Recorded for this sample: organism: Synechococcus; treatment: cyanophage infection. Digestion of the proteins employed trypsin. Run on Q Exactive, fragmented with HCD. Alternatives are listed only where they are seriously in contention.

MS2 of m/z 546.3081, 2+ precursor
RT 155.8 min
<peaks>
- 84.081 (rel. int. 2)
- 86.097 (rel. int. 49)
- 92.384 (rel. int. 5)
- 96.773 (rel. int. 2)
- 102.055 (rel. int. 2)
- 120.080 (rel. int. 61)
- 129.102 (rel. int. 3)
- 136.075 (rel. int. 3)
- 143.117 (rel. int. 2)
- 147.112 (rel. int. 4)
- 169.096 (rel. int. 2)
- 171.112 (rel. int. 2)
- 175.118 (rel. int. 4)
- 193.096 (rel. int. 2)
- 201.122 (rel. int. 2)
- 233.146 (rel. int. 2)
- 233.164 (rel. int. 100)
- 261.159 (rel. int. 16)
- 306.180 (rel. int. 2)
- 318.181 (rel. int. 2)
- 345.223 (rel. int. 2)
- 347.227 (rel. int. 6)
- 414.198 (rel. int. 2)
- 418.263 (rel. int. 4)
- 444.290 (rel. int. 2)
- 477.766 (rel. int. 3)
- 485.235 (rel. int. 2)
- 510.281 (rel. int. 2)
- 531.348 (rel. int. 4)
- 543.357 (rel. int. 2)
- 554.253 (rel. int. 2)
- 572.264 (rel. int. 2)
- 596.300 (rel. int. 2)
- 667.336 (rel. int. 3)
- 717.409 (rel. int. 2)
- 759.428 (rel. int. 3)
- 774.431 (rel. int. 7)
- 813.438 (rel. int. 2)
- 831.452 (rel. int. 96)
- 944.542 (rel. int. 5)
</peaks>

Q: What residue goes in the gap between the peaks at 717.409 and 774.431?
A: The gap is 57.022, which matches glycine (G), residue mass 57.021.

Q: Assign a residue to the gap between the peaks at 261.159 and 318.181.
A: The step is 57.022; glycine (G) has residue mass 57.021 and matches it.

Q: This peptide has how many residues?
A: Residue count: 11.

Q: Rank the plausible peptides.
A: FIGGGELASLK
Confidence: near certain

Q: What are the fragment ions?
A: 84.081 = imm(K-NH3); 86.097 = imm(L/I); 102.055 = imm(E); 120.080 = imm(F); 129.102 = y1-H2O; 143.117 = internal IG-CO; 147.112 = y1; 171.112 = internal IG; 201.122 = internal SL; 233.164 = a2; 261.159 = b2; 318.181 = b3; 347.227 = y3; 418.263 = y4; 531.348 = y5; 717.409 = y7; 774.431 = y8; 813.438 = y9-H2O; 831.452 = y9; 944.542 = y10